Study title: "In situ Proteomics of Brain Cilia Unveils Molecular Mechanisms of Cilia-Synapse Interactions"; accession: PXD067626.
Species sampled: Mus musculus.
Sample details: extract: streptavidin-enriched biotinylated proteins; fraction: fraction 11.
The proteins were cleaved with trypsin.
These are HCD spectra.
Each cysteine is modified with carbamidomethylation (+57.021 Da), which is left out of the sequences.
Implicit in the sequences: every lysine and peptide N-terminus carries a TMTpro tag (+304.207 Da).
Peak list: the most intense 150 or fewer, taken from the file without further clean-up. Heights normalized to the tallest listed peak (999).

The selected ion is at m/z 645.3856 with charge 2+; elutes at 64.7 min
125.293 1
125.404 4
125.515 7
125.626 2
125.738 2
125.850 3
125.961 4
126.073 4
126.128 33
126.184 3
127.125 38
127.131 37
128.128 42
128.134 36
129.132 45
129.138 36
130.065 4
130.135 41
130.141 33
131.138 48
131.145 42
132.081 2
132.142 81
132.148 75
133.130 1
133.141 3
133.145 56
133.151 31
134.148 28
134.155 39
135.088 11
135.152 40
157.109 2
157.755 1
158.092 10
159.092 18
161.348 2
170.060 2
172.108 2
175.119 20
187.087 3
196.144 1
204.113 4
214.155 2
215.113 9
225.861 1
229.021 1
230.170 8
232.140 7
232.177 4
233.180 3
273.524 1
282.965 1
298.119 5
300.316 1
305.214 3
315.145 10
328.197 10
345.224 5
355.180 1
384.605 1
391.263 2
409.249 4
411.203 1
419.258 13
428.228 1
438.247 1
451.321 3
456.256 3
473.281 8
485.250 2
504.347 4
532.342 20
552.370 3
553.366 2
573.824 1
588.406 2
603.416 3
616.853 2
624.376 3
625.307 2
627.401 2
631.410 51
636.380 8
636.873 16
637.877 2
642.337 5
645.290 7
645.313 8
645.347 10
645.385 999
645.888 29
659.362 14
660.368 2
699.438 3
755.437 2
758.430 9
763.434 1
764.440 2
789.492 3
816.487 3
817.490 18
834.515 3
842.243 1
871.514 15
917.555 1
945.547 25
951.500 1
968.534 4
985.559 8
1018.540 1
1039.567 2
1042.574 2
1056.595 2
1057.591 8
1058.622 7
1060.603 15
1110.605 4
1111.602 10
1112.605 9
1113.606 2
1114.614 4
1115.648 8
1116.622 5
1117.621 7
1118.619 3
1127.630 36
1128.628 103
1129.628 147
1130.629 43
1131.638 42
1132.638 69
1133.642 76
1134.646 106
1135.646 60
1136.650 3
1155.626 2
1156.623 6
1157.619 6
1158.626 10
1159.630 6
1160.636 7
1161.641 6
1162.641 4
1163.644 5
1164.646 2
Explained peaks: 645.385 p(2+), 132.142 reporter ion, 132.148 reporter ion, 133.145 reporter ion, 631.410 b3, 131.138 reporter ion, 129.132 reporter ion, 131.145 reporter ion, 128.128 reporter ion, 130.135 reporter ion, 135.152 reporter ion, 134.155 reporter ion, 127.125 reporter ion, 127.131 reporter ion, 128.134 reporter ion, 129.138 reporter ion, 130.141 reporter ion, 126.128 reporter ion, 133.151 reporter ion, 645.888 p(2+) isotope, 134.148 reporter ion, 945.547 b5, 175.119 y1, 532.342 b2, 817.490 b4, 159.092 immonium W, 636.873 p-NH3(2+), 871.514 y7, 659.362 y5, 419.258 b1, 158.092 y1-NH3, 328.197 y3-NH3, 758.430 y6, 215.113 y2-NH3, 1115.648 b7, 473.281 y4, 636.380 p-H2O(2+), 232.140 y2, 1058.622 b6, 345.224 y3, 642.337 y5-NH3, 504.347 a2, 789.492 a4, 603.416 a3, 305.214 tag ion, 456.256 y4-NH3, 133.141 reporter ion, 157.109 y1-H2O, 391.263 a1, 485.250 internal-WQLG, 660.368 y5 isotope, 917.555 a5, 428.228 internal-WQL
Proposed peptide: NLVWQLGR
P(correct): 99%
Mods: only the fixed ones
Elemental formula: C53[13C]7H97N15[15N]2O14
Monoisotopic mass: 1288.7576 Da
Precursor error: -0.8 ppm
Matched intensity: 68%
Backbone bonds with an ion: 7 of 7
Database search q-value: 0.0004
Protein match: Heat shock protein 105 kDa (Hsph1, Q61699)